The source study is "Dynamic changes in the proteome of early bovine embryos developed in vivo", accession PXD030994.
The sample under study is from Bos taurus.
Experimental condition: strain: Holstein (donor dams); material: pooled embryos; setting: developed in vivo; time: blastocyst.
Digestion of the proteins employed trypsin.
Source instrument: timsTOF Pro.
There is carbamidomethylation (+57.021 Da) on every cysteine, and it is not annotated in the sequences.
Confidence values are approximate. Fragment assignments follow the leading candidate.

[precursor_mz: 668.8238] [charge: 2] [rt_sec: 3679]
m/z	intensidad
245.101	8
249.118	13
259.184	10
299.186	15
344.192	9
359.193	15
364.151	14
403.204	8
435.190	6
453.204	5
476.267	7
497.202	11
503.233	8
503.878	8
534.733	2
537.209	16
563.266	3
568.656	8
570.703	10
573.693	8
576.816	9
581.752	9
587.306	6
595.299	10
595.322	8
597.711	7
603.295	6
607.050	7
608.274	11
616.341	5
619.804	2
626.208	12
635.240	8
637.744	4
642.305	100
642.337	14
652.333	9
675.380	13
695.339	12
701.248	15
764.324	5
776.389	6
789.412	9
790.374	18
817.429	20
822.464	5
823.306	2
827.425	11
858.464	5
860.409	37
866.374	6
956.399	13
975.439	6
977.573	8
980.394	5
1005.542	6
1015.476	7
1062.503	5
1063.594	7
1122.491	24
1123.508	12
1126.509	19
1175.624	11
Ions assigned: y_3 +PDK at 359.193, y_6 +PGE at 642.305, y_8 +AF at 860.409, y_9 +D at 975.439, y_10 +F at 1122.491, b_6 at 695.339, b_3-18 at 344.192, int TFD at 364.151
ID: ITFDAFPGEPDK - high
PTMs: none; Elemental formula: C62H89N13O20; Calculated mass: 1335.6347 Da; Mass error: -1.2 ppm; Matched intensity: 31%; Bonds covered: 5 of 11; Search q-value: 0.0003; Source protein: Aminoacyl tRNA synthetase complex interacting multifunctional protein 1 (AIMP1, Q3ZBX5); Species: Bos taurus; Precursor neutral mass: 1335.633 Da; Order taken from the database: I1-T2, A5-F6, P7-E9, P10-K12